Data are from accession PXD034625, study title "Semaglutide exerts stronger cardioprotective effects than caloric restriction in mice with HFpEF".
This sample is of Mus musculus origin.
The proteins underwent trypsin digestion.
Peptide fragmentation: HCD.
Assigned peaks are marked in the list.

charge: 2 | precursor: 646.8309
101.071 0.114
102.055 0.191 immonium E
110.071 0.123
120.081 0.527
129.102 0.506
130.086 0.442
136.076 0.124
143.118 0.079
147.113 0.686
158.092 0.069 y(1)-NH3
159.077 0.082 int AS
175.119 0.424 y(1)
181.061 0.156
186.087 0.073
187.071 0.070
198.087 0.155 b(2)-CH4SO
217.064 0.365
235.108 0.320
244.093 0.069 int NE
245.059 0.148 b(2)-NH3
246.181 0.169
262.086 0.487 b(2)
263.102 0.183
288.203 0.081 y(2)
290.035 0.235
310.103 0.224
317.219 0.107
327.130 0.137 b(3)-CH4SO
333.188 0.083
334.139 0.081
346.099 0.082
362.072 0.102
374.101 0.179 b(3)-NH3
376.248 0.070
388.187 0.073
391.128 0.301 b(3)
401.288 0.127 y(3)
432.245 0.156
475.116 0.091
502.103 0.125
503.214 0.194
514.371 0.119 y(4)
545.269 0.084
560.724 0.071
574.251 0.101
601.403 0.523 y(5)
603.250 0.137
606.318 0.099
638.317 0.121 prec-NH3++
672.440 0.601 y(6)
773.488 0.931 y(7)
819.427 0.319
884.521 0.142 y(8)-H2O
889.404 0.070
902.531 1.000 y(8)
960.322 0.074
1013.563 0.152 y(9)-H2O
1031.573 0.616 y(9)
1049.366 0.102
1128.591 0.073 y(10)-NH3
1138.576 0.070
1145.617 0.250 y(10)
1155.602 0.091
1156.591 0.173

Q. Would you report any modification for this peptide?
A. Yes, modified as follows: oxidation on M1.

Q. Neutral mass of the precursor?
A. First m/z − 1.00728, then × 2: 1291.647 Da.

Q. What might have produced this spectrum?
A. M[Oxidation]NEETASLLLR (very strong)

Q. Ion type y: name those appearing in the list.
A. y1, y2, y3, y4, y5, y6, y7, y8, y9 and y10.

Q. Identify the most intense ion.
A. m/z 902.531 is assigned as y(8), that is, the last 8 residues (ETASLLLR), charge 1+.

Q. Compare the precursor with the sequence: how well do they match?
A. Theoretical m/z = 646.8294, thus error = +2.4 ppm.

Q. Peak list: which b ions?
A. b2 and b3.